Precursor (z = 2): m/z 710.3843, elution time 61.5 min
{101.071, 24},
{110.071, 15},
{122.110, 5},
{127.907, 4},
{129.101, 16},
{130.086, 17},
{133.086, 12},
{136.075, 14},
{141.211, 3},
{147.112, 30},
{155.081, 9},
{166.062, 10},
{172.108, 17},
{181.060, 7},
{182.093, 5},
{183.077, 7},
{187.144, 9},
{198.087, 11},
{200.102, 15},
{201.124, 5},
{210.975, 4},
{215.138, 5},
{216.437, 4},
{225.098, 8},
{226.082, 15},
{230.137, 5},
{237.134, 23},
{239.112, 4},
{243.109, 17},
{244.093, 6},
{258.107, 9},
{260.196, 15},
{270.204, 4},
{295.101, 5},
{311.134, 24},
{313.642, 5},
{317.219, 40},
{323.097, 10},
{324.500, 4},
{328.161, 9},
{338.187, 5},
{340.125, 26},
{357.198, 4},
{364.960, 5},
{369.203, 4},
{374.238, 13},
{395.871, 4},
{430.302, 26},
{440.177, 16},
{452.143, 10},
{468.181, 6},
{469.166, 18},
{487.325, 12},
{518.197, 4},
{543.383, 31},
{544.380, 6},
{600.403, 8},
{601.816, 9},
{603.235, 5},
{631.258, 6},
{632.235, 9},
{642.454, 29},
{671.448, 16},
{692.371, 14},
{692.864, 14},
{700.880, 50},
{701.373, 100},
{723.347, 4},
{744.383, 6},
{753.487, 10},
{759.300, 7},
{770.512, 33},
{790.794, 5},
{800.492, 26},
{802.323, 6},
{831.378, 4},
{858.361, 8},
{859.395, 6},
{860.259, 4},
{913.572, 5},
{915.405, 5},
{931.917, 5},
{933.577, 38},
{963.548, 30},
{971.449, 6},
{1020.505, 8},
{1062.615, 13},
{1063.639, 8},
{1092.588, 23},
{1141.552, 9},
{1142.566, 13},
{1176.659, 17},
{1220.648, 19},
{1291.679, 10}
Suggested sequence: QNNEYQVLLGIK as its M+1 isotope
P(correct): 90%
Monoisotopic mass: 1417.7565 Da
Residues whose order the peaks leave open: Q1-N2
Fragment annotation: 101.071 is a1; 129.101 is y1-H2O; 130.086 is y1-NH3; 136.075 is immonium Y; 147.112 is y1; 225.098 is b2-H2O; 226.082 is b2-NH3; 243.109 is b2; 244.093 is internal-NE; 260.196 is y2; 317.219 is y3; 340.125 is b3-NH3; 430.302 is y4; 468.181 is b4-H2O; 469.166 is b4-NH3; 543.383 is y5; 632.235 is b5-NH3; 642.454 is y6; 700.880 is precursor-H2O^2+; 701.373 is precursor-NH3^2+; 753.487 is y7-NH3; 759.300 is b6-H2O; 770.512 is y7; 933.577 is y8; 971.449 is b8-H2O; 1062.615 is y9; 1141.552 is b10-H2O; 1176.659 is y10

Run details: The specimen is from Homo sapiens. Peptides were produced with trypsin as the protease. Precursor fragmentation: HCD.